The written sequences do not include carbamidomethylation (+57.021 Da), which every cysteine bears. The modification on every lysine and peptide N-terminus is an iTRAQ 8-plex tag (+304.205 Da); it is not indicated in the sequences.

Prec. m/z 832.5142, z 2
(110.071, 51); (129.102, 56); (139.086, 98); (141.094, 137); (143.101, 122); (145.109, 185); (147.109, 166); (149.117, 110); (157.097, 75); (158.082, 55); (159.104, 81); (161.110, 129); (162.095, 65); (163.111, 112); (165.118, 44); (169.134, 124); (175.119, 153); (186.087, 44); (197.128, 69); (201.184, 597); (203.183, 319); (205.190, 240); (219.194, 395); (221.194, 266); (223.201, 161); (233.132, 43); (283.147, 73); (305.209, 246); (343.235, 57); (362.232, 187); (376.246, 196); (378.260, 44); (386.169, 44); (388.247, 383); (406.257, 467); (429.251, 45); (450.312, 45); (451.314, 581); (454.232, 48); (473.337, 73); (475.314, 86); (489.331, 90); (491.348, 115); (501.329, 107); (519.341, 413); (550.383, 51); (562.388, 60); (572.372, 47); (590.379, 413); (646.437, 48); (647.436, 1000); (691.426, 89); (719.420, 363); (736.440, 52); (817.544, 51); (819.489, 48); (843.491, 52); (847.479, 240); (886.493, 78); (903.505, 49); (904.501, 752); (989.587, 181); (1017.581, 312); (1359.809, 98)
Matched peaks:
| m/z | ion |
|---|---|
| 451.31 | y1 +K |
| 550.38 | y2 +V |
| 647.44 | y3 +P |
| 817.54 | y5 +GI |
| 406.26 | b1 +T |
| 519.34 | b2 +L |
| 590.38 | b3 +A |
| 719.42 | b4 +E |
| 847.48 | b5 +Q |
| 904.50 | b6 +G |
| 1017.58 | b7 +I |
| 501.33 | b2-H2O |
| 572.37 | b3-H2O |
| 886.49 | b6-H2O |
| 378.26 | a1 |
| 491.35 | a2 |
| 562.39 | a3 |
| 691.43 | a4 |
| 989.59 | a7 |
| 169.13 | internal PV-CO |
| 186.09 | internal QG |
| 197.13 | internal PV |
| 305.21 | tag ion |
Possible identities: {"TLAEQGIPVK": "near certain"}
Modified residues: only the fixed ones
Molecular formula: C61[13C]14H130N18[15N]2O21
Mass error: +0.5 ppm
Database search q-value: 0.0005
From protein: Carboxy-lyase (PHATRDRAFT_56476, B7G2T9)
Residues: 698-707
Observed mass: 1663.014 Da
Residues whose order the peaks leave open: none

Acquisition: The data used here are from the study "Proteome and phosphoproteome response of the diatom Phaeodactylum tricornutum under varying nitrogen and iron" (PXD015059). Material from Phaeodactylum tricornutum was analysed. Recorded for this sample: material: cells. Cleavage enzyme: trypsin. The mass spectrometer was LTQ Orbitrap Velos.